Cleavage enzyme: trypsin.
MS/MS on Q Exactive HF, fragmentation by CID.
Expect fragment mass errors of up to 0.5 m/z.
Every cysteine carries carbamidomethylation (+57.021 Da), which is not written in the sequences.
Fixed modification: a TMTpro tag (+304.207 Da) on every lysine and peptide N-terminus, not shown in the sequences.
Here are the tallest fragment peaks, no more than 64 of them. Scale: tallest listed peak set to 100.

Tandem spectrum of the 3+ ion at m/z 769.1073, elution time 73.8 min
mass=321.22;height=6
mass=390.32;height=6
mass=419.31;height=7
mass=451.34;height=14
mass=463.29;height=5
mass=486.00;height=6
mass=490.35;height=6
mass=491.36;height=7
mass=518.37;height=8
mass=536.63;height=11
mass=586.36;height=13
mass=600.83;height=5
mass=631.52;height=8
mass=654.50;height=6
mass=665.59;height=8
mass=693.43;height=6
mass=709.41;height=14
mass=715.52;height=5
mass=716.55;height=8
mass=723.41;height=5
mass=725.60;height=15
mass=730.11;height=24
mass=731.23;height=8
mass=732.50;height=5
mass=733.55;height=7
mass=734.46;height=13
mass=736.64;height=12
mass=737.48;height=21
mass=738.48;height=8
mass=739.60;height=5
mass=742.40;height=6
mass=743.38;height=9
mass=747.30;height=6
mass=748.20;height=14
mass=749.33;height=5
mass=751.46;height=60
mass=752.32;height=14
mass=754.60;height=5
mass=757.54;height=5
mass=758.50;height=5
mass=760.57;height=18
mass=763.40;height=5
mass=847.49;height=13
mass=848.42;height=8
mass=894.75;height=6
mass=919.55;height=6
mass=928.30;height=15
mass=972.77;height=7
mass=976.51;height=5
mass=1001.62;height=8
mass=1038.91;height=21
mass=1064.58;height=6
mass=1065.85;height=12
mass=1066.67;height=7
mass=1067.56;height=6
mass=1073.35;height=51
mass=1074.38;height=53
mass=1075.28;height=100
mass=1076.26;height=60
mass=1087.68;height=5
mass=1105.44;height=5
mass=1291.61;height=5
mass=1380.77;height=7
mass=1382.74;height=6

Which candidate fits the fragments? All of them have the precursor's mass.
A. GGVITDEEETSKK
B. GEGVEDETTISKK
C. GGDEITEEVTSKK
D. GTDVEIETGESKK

Answer: A

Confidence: 0.99
Peak annotations: 419.31 b2+ | 451.34 y1+ | 486.00 y3++ | 490.35 a3+ | 518.37 b3+ | 536.63 y4++ | 631.52 b4+ | 665.59 y6++ | 730.11 y7++ | 732.50 b5+ | 847.49 b6+ | 848.42 b6+ 13C | 894.75 y10++ | 928.30 b12++ | 972.77 y12++ | 976.51 b7+ | 1105.44 b8+